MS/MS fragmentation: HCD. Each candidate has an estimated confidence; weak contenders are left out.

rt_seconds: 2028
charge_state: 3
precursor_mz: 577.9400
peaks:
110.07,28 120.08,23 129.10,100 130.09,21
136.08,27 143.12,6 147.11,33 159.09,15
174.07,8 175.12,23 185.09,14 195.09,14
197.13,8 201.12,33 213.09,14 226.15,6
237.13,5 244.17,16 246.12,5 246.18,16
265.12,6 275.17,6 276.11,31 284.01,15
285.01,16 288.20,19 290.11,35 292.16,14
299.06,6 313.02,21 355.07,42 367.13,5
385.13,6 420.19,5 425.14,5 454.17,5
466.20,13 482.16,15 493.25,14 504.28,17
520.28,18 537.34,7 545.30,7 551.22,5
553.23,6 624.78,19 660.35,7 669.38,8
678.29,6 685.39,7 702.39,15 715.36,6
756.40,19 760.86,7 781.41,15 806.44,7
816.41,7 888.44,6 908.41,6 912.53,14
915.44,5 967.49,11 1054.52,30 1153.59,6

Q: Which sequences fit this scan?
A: PDGDGHVSWDEYKVK, 90%

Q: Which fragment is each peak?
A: y1-H2O 129.10, b6²⁺ 290.11, y1 147.11, y8 1054.52, imm. H 110.07, imm. Y 136.08, y1-NH3 130.09, y2 246.18, imm. W 159.09, y6 781.41, b2 213.09, a2 185.09, y7 967.49, y4 537.34, b4 385.13, y9 1153.59, internal-GDGH 367.13